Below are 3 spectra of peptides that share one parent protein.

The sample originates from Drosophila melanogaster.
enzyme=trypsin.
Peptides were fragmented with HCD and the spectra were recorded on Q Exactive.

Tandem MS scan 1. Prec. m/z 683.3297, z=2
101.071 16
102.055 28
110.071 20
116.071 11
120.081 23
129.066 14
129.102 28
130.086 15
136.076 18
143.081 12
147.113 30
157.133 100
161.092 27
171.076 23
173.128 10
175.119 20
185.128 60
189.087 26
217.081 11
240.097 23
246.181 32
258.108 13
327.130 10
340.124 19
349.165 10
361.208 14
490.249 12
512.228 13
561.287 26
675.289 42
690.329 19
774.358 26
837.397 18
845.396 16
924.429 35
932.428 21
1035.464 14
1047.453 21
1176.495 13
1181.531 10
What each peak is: [(147.113, "y(1) +K"), (246.181, "y(2) +V"), (361.208, "y(3) +D"), (490.249, "y(4) +E"), (561.287, "y(5) +A"), (690.329, "y(6) +E"), (837.397, "y(7) +F"), (924.429, "y(8) +S"), (1181.531, "y(10) +EQ"), (185.128, "b(2) +AL"), (129.102, "y(1)-H2O"), (130.086, "y(1)-NH3"), (1035.464, "y(9)-NH3"), (157.133, "a(2)"), (240.097, "internal-EQ-H2O"), (258.108, "internal-EQ"), (101.071, "imm Q"), (102.055, "imm E"), (120.081, "imm F")]
Proposed peptide: ALEQSFEAEDVK - 99%

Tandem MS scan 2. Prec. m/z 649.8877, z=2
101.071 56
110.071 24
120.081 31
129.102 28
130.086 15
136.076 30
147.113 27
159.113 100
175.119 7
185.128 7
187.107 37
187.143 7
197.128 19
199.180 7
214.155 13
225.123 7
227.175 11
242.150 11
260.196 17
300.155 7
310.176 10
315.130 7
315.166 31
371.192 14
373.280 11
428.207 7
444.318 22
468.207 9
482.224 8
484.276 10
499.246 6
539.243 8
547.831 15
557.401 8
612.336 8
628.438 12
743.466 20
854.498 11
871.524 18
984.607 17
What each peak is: [(147.113, "y(1) +K"), (260.196, "y(2) +L"), (373.280, "y(3) +L"), (444.318, "y(4) +A"), (557.401, "y(5) +I"), (628.438, "y(6) +A"), (743.466, "y(7) +D"), (871.524, "y(8) +Q"), (984.607, "y(9) +L"), (187.107, "b(2) +SV"), (315.166, "b(3) +Q"), (129.102, "y(1)-H2O"), (130.086, "y(1)-NH3"), (854.498, "y(8)-NH3"), (547.831, "y(10)-H2O++"), (159.113, "a(2)"), (185.128, "internal-AI"), (199.180, "internal-LL-CO"), (214.155, "internal-QL-CO"), (227.175, "internal-LL"), (242.150, "internal-QL"), (300.155, "internal-DAI"), (315.130, "internal-QDA"), (371.192, "internal-DAIA"), (101.071, "imm Q")]
Proposed peptide: SVQLQDAIALLK - 99%

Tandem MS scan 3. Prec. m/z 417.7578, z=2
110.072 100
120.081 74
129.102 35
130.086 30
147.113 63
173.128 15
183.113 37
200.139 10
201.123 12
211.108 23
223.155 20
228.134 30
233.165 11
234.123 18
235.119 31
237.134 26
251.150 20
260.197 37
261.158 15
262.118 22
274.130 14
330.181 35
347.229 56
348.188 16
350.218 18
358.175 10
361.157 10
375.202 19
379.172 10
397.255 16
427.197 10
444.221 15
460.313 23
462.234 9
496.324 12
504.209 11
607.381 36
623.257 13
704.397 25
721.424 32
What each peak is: [(147.113, "y(1) +K"), (260.197, "y(2) +I"), (347.229, "y(3) +S"), (460.313, "y(4) +L"), (607.381, "y(5) +F"), (721.424, "y(6) +N"), (228.134, "b(2) +LN"), (375.202, "b(3) +F"), (129.102, "y(1)-H2O"), (130.086, "y(1)-NH3"), (704.397, "y(6)-NH3"), (211.108, "b(2)-NH3"), (358.175, "b(3)-NH3"), (200.139, "a(2)"), (173.128, "internal-LS-CO"), (183.113, "internal-LS-H2O"), (201.123, "internal-LS"), (233.165, "internal-FL-CO"), (234.123, "internal-NF-CO"), (261.158, "internal-FL"), (262.118, "internal-NF"), (462.234, "internal-NFLS"), (120.081, "imm F")]
Proposed peptide: LNFLSIK - 99%

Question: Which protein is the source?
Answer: LD25466p (Dmel\CG5776, Q9VK63).

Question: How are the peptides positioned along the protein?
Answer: SVQLQDAIALLK (179-190), LNFLSIK (595-601), ALEQSFEAEDVK (758-769).

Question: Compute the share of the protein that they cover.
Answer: 4% (31 of 799 residues).